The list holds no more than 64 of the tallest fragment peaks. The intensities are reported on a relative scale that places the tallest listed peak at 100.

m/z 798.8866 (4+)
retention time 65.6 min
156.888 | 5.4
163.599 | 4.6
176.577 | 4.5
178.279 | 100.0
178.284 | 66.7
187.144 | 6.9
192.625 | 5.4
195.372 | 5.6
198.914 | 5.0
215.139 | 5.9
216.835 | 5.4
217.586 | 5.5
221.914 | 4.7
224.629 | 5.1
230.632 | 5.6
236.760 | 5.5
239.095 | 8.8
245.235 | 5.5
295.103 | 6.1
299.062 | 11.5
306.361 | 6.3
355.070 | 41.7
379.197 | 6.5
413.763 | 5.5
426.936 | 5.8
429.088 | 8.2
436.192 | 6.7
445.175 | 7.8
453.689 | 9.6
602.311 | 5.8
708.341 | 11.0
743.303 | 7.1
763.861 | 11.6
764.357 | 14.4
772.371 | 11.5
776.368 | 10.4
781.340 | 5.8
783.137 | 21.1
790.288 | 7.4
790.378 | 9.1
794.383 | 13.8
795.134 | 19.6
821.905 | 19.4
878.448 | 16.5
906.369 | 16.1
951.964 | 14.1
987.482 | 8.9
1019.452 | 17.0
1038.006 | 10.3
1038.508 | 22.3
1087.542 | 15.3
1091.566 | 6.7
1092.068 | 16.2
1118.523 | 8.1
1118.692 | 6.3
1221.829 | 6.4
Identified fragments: y4 2+ 224.629, b7-NH3 2+ 445.175, b7 2+ 453.689, y13 2+ 708.341, b6 743.303, y14-NH3 2+ 763.861, y14-NH3 2+ M+1 764.357, y14 2+ 772.371, precursor-H2O 4+ 794.383, y15 2+ 821.905, y16 2+ 878.448, b7 906.369, y17 2+ 951.964, y18 2+ 987.482, b8 1019.452, y19 2+ 1038.006, y19 2+ M+1 1038.508, y20 2+ 1087.542, b9 1118.523
Proposed sequence: NNDRENYIVTAM[Oxidation]LVQSALDTHDEVTTAR
Estimated probability: 90%
Calculated mass: 3191.5153 Da; Precursor error: +0.6 ppm; Matched intensity: 34%; Bond coverage: 11 of 27; Precursor neutral mass: 3191.517 Da

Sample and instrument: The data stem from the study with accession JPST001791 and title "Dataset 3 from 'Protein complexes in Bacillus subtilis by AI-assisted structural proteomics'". Sample origin: Bacillus subtilis subsp. subtilis str. 168. Digest: trypsin. MS used: Orbitrap Fusion Lumos.